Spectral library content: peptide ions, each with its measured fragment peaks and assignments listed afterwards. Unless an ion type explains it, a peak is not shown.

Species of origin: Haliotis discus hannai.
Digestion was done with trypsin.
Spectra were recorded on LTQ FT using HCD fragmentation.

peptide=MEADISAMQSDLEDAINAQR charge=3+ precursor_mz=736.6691
175.119	66 (y1)
233.095	35 (a2)
261.090	60 (b2)
332.127	26 (b3)
374.214	30 (y3)
447.154	36 (b4)
471.230	25 (y4-NH3)
488.257	95 (y4)
601.341	58 (y5)
672.378	100 (y6)
787.404	86 (y7)
916.447	68 (y8)
1029.532	23 (y9)
P(correct): 0.99

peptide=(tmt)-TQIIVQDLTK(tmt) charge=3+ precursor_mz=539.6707
228.134	5 (int(VQ))
230.170	48 (whole tag)
244.093	12 (int(QD))
331.218	9 (b1)
343.161	7 (int(VQD))
376.275	55 (y1)
408.244	3 (y5-H2O^2)
431.281	6 (a2)
441.265	6 (b2-H2O)
458.274	3 (y6-NH3^2)
459.276	70 (b2)
477.323	69 (y2)
544.365	26 (a3)
571.358	3 (y8-NH3^2)
572.360	100 (b3)
572.392	4 (y3-H2O)
590.407	26 (y3)
657.447	3 (a4)
685.444	59 (b4)
705.433	22 (y4)
784.512	13 (b5)
816.464	6 (y5-NH3)
833.492	6 (y5)
932.564	4 (y6)
1027.597	7 (b7)
P(correct): 0.99

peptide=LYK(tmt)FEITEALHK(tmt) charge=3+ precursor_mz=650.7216
120.081	31 (immonium F)
136.076	27 (immonium Y)
187.144	4 (int(IT-CO))
197.128	6 (int(IT-H2O))
213.087	4 (int(TE-H2O))
215.139	12 (int(IT))
230.170	85 (whole tag)
231.097	13 (int(TE))
249.123	7 (int(FE-CO))
249.160	18 (a2)
251.150	5 (int(LH))
257.171	51 (y2^2)
277.118	15 (int(FE))
277.154	4 (b2)
302.134	10 (int(TEA))
313.713	5 (y3^2)
317.710	6 (b3^2)
349.231	5 (y4^2)
376.275	98 (y1)
390.201	10 (int(FEI))
415.218	4 (int(ITEA))
464.277	4 (y6^2)
477.339	5 (int(K(tmt)F-CO))
495.324	5 (y2-H2O)
505.332	7 (int(K(tmt)F))
513.334	100 (y2)
521.328	16 (int(YK(tmt)))
606.417	5 (a3)
626.418	27 (y3)
634.375	15 (int(K(tmt)FE))
634.412	31 (b3)
668.395	7 (int(YK(tmt)F))
697.455	21 (y4)
747.458	9 (int(K(tmt)FEI))
753.485	5 (a4)
781.481	10 (b4)
797.438	13 (int(YK(tmt)FE))
826.497	10 (y5)
882.529	10 (a5)
910.522	37 (b5)
927.544	18 (y6)
1023.606	7 (b6)
1040.630	5 (y7)
1324.739	6 (b9)
P(correct): 0.99